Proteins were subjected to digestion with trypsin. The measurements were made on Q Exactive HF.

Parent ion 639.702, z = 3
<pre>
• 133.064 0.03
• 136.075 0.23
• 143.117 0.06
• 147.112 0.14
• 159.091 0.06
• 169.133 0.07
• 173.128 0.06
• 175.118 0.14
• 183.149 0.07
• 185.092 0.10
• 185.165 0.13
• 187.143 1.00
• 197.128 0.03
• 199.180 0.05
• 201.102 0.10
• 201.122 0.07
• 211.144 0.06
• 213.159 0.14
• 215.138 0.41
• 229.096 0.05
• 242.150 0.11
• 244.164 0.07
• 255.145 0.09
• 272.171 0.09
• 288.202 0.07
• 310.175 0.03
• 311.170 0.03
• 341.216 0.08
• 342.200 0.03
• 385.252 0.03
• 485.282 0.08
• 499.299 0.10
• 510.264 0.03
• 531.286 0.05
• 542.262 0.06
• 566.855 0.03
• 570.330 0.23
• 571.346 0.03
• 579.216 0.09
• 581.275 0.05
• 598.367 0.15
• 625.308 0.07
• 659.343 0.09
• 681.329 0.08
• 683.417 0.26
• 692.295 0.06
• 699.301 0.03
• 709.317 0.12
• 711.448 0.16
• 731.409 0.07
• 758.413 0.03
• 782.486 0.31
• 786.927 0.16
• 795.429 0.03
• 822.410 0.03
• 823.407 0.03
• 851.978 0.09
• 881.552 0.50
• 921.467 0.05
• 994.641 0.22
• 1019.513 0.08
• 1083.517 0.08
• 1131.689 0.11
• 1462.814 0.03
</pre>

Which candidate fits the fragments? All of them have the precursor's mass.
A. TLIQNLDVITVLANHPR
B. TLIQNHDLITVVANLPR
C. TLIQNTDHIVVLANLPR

The answer is C, TLIQNTDHIVVLANLPR. b and y ion matches: 8 for A, 10 for B and 14 for C.

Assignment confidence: near certain
Fragment matches: y1+ at 175.12, y2+ at 272.17, y3+ at 385.25, y4+ at 499.30, y6+ at 683.42, y7+ at 782.49, y8+ at 881.55, y9+ at 994.64, y10+ at 1131.69, y13++ at 731.41, y14++ at 795.43, y15++ at 851.98, b2+ at 215.14, b5+ at 570.33, y2-NH3+ at 255.15, y14-NH3++ at 786.93, b2-H2O+ at 197.13, b9-NH3+ at 1019.51, b9-NH3++ at 510.26, b14-NH3++ at 758.41, a2+ at 187.14, int(LP-CO) at 183.15, int(IV-CO) at 185.17, int(LP) at 211.14, int(IV) at 213.16, int(IQ) at 242.15